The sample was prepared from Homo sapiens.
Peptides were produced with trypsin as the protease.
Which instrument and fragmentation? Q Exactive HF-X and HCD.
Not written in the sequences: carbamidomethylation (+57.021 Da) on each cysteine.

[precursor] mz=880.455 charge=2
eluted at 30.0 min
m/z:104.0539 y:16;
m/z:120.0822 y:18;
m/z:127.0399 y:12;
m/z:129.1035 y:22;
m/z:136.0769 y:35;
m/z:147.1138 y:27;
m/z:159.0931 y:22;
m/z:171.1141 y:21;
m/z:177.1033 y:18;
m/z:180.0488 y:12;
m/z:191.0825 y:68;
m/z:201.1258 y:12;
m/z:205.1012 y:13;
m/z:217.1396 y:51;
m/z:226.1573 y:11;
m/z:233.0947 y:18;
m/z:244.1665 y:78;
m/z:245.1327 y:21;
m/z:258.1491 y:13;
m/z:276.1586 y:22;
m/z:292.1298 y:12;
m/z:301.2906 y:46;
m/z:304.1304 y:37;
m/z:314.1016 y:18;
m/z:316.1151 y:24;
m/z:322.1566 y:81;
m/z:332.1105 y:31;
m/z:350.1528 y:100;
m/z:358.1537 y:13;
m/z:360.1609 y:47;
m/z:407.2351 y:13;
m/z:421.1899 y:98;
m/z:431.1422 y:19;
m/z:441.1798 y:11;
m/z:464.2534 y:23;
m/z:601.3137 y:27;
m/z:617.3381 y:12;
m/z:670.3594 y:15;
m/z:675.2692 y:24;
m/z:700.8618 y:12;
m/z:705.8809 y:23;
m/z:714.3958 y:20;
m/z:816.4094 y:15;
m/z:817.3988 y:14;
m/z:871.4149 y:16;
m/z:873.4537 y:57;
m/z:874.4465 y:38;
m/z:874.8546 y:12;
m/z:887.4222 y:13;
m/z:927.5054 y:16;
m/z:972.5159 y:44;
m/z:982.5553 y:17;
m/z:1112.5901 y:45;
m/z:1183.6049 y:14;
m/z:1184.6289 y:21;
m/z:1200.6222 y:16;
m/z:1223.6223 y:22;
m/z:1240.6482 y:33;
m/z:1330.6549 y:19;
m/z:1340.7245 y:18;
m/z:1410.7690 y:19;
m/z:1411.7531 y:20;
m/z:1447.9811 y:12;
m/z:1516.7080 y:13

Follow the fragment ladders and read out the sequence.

At charge 2+, a precursor m/z of 880.455 gives a neutral mass of 1758.895 Da.

y ladder, read from the C-terminal end, beginning with water plus a proton (19.018):
y1 147.1138: +128.0960 = K
y2 244.1665: +97.0527 = P
y3 407.2351: +163.0686 = Y
y4 464.2534: +57.0183 = G
y5 601.3137: +137.0603 = H
y6 714.3958: +113.0821 = L/I
y8 927.5054: +213.1096 = possibly G + R, or N + V
y10 1112.5901: +185.0847 = possibly A + N, or G + Q
y11 1240.6482: +128.0581 = Q
y13 1410.7690: +170.1208 = possibly A + V, or G + L/I
Whole peptide (MH+) minus the last y ion: 349.13 = possibly W + Y

With a proton (1.007) as the starting point, the b ladder from the N-terminus reads:
b2 350.1528: +349.1455 = possibly W + Y
b3 421.1899: +71.0371 = A

b 421.1899 plus y 1240.6482 differs from the neutral mass plus two protons by 99.07 = V

That gives [349.1455 Da]AVQ[185.0847 Da][213.1096 Da]LHGYPK; these steps do not settle the rest. I and L are not distinguished.

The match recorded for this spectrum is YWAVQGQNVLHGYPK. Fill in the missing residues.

YW accounts for the 349.1455 gap (calc. 349.143).
GQ accounts for the 185.0847 gap (calc. 185.080).
NV accounts for the 213.1096 gap (calc. 213.111).
Total: 1758.884 Da calculated, 1758.895 Da from the precursor.

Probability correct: 0.99
Ion assignments:
m/z 147.1138: y(1)
m/z 244.1665: y(2)
m/z 407.2351: y(3)
m/z 464.2534: y(4)
m/z 601.3137: y(5)
m/z 714.3958: y(6)
m/z 927.5054: y(8)
m/z 1112.5901: y(10)
m/z 1240.6482: y(11)
m/z 670.3594: y(12)^2
m/z 1410.7690: y(13)
m/z 705.8809: y(13)^2
m/z 350.1528: b(2)
m/z 421.1899: b(3)
m/z 129.1035: y(1)-H2O
m/z 226.1573: y(2)-H2O
m/z 1223.6223: y(11)-NH3
m/z 322.1566: a(2)
m/z 171.1141: internal AV
m/z 358.1537: internal HGY
m/z 136.0769: imm(Y)
m/z 159.0931: imm(W)
Probable second peptide in the scan: MLDAEDIVGTARPDEK, charge 2, m/z 880.44; its peaks: b(2) 245.1327, y(2) 276.1586, b(3) 360.1609, b(6) 675.2692, b(8) 887.4222, y(9) 972.5159, y(11) 1200.6222